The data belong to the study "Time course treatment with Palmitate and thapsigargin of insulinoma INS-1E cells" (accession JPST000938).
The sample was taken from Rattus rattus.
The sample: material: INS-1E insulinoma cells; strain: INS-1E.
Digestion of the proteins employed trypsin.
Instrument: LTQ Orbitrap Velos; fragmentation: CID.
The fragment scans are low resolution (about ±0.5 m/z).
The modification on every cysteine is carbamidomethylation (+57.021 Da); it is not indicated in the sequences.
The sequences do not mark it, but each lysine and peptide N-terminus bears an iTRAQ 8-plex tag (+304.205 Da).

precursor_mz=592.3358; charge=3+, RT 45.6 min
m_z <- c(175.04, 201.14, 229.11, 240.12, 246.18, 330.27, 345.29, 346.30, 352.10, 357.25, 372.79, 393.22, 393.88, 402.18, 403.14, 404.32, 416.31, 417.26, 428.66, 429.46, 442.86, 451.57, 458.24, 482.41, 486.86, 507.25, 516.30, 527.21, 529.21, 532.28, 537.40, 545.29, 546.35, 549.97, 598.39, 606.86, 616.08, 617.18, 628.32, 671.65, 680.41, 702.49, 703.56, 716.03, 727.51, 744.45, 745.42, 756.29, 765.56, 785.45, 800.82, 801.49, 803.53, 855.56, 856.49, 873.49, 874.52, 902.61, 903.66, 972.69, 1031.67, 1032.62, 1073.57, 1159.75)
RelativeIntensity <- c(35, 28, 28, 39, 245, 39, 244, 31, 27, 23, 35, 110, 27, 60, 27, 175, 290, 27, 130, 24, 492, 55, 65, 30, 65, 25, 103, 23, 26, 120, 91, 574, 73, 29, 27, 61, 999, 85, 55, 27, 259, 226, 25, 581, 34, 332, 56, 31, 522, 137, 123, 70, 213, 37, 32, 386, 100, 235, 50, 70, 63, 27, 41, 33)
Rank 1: VQGLTVEQAEAVAR
Estimated probability: 99%
Backbone bonds with an ion: 12 of 13
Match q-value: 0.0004
Ions assigned: 246.18 [y2] | 345.29 [y3] | 372.79 [y7++] | 404.32 [b1] | 416.31 [y4] | 417.26 [y4 13C] | 428.66 [y8-NH3++ or y8-H2O++] | 486.86 [y9++] | 516.30 [b7++] | 532.28 [b2] | 537.40 [y10++] | 545.29 [y5] | 546.35 [y5 13C] | 598.39 [y6-H2O] | 606.86 [b9-H2O++] | 616.08 [b9++] | 680.41 [b10++] | 702.49 [b4] | 703.56 [b4 13C] | 716.03 [b11++] | 744.45 [y7] | 745.42 [y7 13C] | 765.56 [b12++] | 785.45 [b5-H2O] | 800.82 [b13++] | 803.53 [b5] | 873.49 [y8] | 874.52 [y8 13C] | 902.61 [b6] | 903.66 [b6 13C] | 972.69 [y9] | 1031.67 [b7] | 1032.62 [b7 13C] | 1073.57 [y10] | 1159.75 [b8]